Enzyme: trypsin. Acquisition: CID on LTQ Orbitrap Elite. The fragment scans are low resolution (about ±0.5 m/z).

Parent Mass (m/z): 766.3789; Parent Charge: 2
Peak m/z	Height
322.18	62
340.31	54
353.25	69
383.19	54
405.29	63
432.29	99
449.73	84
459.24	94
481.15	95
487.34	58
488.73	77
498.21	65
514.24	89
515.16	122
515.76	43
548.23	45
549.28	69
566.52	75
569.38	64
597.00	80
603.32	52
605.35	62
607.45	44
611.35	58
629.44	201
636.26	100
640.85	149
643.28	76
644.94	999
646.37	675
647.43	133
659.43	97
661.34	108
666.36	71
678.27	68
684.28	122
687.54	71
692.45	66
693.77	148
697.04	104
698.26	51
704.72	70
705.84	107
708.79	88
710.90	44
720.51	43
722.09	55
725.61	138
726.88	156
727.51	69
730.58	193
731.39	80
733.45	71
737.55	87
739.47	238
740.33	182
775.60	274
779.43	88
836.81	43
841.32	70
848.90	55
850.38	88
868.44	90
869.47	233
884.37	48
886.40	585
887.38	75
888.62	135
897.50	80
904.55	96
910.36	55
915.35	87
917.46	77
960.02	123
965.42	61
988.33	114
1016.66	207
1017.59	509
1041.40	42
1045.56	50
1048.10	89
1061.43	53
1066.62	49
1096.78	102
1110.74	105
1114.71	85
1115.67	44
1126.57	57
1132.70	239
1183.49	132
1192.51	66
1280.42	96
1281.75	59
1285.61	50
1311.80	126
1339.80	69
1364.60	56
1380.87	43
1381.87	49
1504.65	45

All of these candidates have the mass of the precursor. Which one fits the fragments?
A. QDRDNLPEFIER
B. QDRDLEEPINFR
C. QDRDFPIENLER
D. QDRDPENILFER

(B)
A count of matched b and y ions gives 8 for A, 13 for B, 6 for C and 5 for D.

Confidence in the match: almost certain
Peaks accounted for:
ion	m/z
y(2)	322.18
y(4)	549.28
y(5)	646.37
y(6)	775.60
y(7)	904.55
y(8)	1017.59
y(9)	1132.70
y(10)++	644.94
b(4)	515.16
b(7)	886.40
y(5)-NH3	629.44
b(3)-NH3	383.19
b(4)-NH3	498.21
b(5)-NH3	611.35
b(6)-H2O	739.47
b(7)-H2O	868.44
b(7)-NH3	869.47
b(8)-H2O	965.42
b(10)-H2O	1192.51
b(11)-H2O	1339.80
a(4)	487.34
y(5) isotope	647.43